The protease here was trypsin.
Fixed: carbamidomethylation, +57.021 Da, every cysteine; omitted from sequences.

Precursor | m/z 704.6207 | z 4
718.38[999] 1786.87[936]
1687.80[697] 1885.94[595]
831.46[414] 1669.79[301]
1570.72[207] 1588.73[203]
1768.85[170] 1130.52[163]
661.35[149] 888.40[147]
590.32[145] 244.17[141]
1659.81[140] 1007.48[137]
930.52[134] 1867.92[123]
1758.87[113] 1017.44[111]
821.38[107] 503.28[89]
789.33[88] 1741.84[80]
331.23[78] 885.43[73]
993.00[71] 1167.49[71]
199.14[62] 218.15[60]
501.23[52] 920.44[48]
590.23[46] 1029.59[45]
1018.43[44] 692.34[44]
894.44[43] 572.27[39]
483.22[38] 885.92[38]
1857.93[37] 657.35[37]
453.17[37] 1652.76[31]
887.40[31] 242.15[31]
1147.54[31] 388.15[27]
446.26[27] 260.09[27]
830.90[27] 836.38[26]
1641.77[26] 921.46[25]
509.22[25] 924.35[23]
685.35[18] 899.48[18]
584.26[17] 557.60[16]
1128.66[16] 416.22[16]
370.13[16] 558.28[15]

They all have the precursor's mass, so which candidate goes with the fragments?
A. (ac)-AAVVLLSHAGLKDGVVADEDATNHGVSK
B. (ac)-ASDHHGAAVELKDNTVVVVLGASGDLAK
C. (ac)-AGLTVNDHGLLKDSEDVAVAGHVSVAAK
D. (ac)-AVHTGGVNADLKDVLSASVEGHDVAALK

B, namely (ac)-ASDHHGAAVELKDNTVVVVLGASGDLAK.

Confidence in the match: 99%
Explained peaks:
199.14,int VV
218.15,y2
260.09,int SGD
331.23,y3
446.26,y4
453.17,b4
503.28,y5
509.22,b10^2
590.23,b5
590.32,y6
661.35,y7
718.38,y8
789.33,b8
831.46,y9
885.43,b17-17^2
888.40,b9
930.52,y10
993.00,b19^2
1017.44,b10
1029.59,y11
1128.66,y12
1130.52,b11
1570.72,b15-18
1588.73,b15
1659.81,a16
1669.79,b16-18
1687.80,b16
1758.87,a17
1768.85,b17-18
1786.87,b17
1857.93,a18
1867.92,b18-18
1885.94,b18
Apparently also in the isolation window: AGLCSVEFWDPK (2+, m/z 704.83): b3 242.15, y2 244.17, y5 692.34, y6 821.38, y7 920.44, y8 1007.48